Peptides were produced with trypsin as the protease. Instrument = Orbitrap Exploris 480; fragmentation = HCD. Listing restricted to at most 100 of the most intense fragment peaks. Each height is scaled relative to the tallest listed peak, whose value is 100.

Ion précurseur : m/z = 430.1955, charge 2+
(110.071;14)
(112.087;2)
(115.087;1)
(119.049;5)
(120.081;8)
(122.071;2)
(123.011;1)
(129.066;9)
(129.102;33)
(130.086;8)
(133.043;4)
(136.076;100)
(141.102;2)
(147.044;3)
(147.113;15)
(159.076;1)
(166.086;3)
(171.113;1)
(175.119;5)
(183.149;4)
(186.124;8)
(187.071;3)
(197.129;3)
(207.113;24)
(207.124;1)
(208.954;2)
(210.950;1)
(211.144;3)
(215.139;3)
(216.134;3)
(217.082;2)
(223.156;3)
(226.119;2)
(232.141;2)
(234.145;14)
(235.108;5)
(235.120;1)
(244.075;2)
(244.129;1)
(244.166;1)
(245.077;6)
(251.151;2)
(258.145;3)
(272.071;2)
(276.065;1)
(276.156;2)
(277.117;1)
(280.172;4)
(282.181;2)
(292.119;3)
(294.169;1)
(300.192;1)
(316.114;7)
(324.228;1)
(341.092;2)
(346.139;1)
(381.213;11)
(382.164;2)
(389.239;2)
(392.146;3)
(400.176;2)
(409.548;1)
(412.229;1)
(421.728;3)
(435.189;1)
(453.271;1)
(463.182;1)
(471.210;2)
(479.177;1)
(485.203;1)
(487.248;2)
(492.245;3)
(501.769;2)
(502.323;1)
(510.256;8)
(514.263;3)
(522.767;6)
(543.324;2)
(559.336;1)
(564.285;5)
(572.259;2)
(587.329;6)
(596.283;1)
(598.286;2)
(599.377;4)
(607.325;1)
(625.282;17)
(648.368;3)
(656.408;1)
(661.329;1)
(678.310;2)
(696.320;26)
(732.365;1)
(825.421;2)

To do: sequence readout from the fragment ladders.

Converting the precursor at m/z 430.1955 (2+) to neutral mass gives 858.376 Da.

y ions, from the C-terminus, starting at water plus a proton (19.018):
y1 147.113: +128.095 = K
y2 234.145: +87.032 = S
y3 381.213: +147.068 = F
y4 510.256: +129.043 = E
y5 625.282: +115.026 = D
y6 696.320: +71.038 = A
From: last y ion; to: whole peptide (MH+); difference: 163.06 = Y

b ions in order from the N-terminus, measured from a proton (1.007):
b2 235.108: +234.101 = a gap, perhaps A + Y, or F + S, or H + P
b4 479.177: +244.069 = a gap, perhaps D + E, or M(+15.99) + P
Step from the last b ion to MH+ less water: 362.20 = a gap, left open

The match is YADEFSK (calculated mass 858.376 Da).

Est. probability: 99%
Identified fragments:
m/z 120.08: imm. F
m/z 129.10: y1-H2O
m/z 130.09: y1-NH3
m/z 136.08: imm. Y
m/z 147.11: y1
m/z 159.08: internal AD-CO
m/z 187.07: internal AD
m/z 207.11: a2
m/z 216.13: y2-H2O
m/z 217.08: internal DE-CO
m/z 234.15: y2
m/z 235.11: b2
m/z 245.08: internal DE
m/z 277.12: internal EF
m/z 316.11: internal ADE
m/z 381.21: y3
m/z 392.15: internal DEF
m/z 463.18: internal ADEF
m/z 479.18: b4
m/z 492.25: y4-H2O
m/z 510.26: y4
m/z 625.28: y5
m/z 678.31: y6-H2O
m/z 696.32: y6